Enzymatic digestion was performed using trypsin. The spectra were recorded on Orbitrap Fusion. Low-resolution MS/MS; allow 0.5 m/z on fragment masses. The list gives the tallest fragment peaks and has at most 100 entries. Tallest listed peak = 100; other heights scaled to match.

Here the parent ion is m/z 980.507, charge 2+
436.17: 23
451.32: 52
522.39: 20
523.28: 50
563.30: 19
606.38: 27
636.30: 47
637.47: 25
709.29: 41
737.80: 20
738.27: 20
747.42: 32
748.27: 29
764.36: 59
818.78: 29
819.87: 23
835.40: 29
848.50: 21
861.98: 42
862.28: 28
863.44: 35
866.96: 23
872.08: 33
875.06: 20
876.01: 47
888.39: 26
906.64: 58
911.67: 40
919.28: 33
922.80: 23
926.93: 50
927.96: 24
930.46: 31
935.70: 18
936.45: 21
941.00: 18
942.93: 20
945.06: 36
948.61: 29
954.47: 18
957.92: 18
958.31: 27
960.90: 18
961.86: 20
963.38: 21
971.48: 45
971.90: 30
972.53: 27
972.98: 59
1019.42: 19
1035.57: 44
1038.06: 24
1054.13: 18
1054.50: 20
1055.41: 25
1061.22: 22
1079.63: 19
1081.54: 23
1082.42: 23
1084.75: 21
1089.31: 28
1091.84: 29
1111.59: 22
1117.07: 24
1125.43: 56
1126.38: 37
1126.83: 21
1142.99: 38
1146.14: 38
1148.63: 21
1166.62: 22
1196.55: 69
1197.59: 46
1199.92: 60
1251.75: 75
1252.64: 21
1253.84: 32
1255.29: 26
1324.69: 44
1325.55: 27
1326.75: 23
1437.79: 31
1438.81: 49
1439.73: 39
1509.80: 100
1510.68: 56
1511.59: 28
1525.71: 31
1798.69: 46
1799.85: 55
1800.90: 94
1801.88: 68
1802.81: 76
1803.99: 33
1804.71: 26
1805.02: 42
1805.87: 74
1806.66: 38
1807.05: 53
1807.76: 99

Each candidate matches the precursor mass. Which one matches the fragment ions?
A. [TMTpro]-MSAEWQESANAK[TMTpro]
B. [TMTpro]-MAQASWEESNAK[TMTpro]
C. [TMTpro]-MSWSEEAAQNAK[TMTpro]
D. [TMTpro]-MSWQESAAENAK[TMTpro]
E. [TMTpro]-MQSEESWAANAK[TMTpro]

It's C: [TMTpro]-MSWSEEAAQNAK[TMTpro]. b and y ions matched in the spectrum: 11 for A, 8 for B, 18 for C, 11 for D and 8 for E.

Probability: 99%
Annotation: b1 = 436.17, y1 = 451.32, y2 = 522.39, b2 = 523.28, y3 = 636.30, y3 isotope = 637.47, b3 = 709.29, y4 = 764.36, y5 = 835.40, y6 = 906.64, prec-H2O++ = 971.48, y7 = 1035.57, b6 = 1054.50, b7 = 1125.43, b7 isotope = 1126.38, b8 = 1196.55, b8 isotope = 1197.59, y9 = 1251.75, y9 isotope = 1252.64, b9 = 1324.69, b9 isotope = 1325.55, y10 = 1437.79, b10 = 1438.81, b10 isotope = 1439.73, b11 = 1509.80, b11 isotope = 1510.68